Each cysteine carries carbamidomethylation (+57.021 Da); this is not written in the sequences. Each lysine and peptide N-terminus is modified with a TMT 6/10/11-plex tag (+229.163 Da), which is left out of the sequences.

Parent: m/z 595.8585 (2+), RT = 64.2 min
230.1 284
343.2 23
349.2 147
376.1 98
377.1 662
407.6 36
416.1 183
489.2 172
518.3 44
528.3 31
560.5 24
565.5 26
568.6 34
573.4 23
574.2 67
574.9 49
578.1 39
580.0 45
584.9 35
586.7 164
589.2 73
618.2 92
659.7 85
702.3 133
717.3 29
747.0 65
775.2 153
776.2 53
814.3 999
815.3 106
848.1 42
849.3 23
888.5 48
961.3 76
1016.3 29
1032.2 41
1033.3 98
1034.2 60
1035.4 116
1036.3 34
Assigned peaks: {"416.1": "y3 +LQR", "343.2": "b1 +L", "589.2": "b3 +FV", "775.2": "b5 +AD", "888.5": "b6 +L", "1016.3": "b7 +Q", "586.7": "precursor-H2O++", "776.2": "b5 iso1"}
Putative peptide: LFVADLQR (prob. 90%)
Modifications: only the fixed ones | Formula: C52[13C]4H92N13[15N]O14 | Precursor mass error: +0.2 ppm | Share of listed intensity explained: 16% | Bonds covered: 5 of 7 | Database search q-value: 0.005 | From protein: Histone acetyltransferase KAT2A (Kat2a, Q9JHD2) | Residues: 785-792 | Organism: Mus musculus | Observed mass: 1189.702 Da | Residues whose order the peaks leave open: F2-V3, A4-D5

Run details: Derived from Mus musculus. Proteins were digested with trypsin. Fragmentation: CID. The fragment scans are low resolution (about ±0.5 m/z).